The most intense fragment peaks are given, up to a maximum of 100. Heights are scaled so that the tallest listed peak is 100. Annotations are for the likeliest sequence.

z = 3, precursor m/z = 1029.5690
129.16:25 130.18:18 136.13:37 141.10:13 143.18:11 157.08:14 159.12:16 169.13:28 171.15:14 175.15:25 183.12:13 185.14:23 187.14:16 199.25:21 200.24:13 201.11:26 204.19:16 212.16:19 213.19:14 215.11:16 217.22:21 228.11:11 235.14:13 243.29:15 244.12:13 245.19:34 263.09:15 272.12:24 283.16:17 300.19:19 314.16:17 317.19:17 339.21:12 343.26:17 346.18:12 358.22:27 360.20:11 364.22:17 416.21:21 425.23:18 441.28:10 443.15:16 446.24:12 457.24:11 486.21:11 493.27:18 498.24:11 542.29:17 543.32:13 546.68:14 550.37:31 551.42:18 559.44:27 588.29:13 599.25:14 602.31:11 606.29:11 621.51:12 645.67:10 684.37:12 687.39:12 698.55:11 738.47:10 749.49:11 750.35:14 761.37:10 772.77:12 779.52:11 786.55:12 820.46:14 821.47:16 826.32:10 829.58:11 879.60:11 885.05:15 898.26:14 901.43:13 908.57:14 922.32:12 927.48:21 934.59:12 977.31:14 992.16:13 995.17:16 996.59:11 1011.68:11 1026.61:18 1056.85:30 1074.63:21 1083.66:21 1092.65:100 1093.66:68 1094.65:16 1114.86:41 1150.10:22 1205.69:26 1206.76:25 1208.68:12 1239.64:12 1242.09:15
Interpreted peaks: {"y1": 175.15, "y7": 761.37, "y8": 908.57, "y10": 1092.65, "y11": 1205.69, "y20^2": 1056.85, "b2": 243.29, "b3": 314.16, "b4": 443.15, "b5": 606.29, "b17^2": 885.05, "y10-H2O": 1074.63, "b4-H2O": 425.23, "b5-H2O": 588.29, "b6-H2O": 687.39, "a2": 215.11, "immonium Y": 136.13, "y10 M+1": 1093.66}
Peptide: ELAEYVAAKPPAGVQPFIIPSFTALTTVR
Estimated probability: 0.90
Modified residues: none; Calculated mass: 3085.6852 Da; Share of listed intensity explained: 26%; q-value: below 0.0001; Protein's organism: Mycolicibacterium smegmatis; Observed mass: 3085.685 Da

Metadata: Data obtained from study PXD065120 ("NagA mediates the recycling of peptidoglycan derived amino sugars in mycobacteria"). Organism(s): Mycolicibacterium smegmatis. Whole-cell proteomics of Mycobacterium smegmatis wild type and a nagA deletion mutant grown in 7H9 medium to mid-exponential phase. The study asks how loss of the GlcNAc-6-P deacetylase NagA changes cell wall related protein abundance. Experimental condition: material: whole cells; medium: Middlebrook 7H9; time: mid-exponential phase (OD600 0.8); genotype: wild type. Proteolysis: trypsin. Spectra were acquired on Orbitrap Fusion. Fragments were measured at unit resolution, so match them within 0.5 m/z.